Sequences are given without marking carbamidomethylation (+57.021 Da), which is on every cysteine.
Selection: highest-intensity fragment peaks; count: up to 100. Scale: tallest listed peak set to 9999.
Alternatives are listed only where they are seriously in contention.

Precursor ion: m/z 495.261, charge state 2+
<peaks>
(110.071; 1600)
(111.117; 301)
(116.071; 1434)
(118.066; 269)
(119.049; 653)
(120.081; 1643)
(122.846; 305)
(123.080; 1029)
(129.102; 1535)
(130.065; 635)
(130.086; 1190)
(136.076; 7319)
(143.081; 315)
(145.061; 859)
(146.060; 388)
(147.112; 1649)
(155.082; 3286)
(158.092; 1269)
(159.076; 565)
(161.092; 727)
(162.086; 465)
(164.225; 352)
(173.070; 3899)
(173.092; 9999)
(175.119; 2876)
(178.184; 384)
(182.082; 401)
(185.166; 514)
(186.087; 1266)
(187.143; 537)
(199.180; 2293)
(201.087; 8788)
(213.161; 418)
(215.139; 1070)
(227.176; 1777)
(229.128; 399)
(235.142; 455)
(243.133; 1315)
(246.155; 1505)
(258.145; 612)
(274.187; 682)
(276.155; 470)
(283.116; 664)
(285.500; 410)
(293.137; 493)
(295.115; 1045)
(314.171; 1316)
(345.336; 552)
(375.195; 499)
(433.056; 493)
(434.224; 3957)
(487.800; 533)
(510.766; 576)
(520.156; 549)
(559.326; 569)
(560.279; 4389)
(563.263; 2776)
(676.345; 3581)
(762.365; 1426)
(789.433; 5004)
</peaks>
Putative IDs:
1) AELLESAEK: 99%
PTMs: none | Monoisotopic mass: 988.5077 Da | Bonds covered: 6 of 8 | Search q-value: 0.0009 | Neutral mass: 988.507 Da | Residues whose order the peaks leave open: A1-E2, S6-A7
Identified fragments:
  129.102 y1-H2O
  130.086 y1-NH3
  147.112 y1
  159.076 int(SA)
  173.092 a2
  199.180 int(LL-CO)
  201.087 b2
  215.139 int(EL-CO)
  227.176 int(LL)
  243.133 int(EL)
  258.145 y2-H2O
  276.155 y2
  314.171 b3
  434.224 y4
  563.263 y5
  676.345 y6
  789.433 y7

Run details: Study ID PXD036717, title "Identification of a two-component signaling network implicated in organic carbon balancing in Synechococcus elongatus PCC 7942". The sample comes from Synechococcus elongatus PCC 7942 = FACHB-805. The sample was digested using trypsin. Instrument | Q Exactive. Note that fragments of known charge are reported as if singly charged.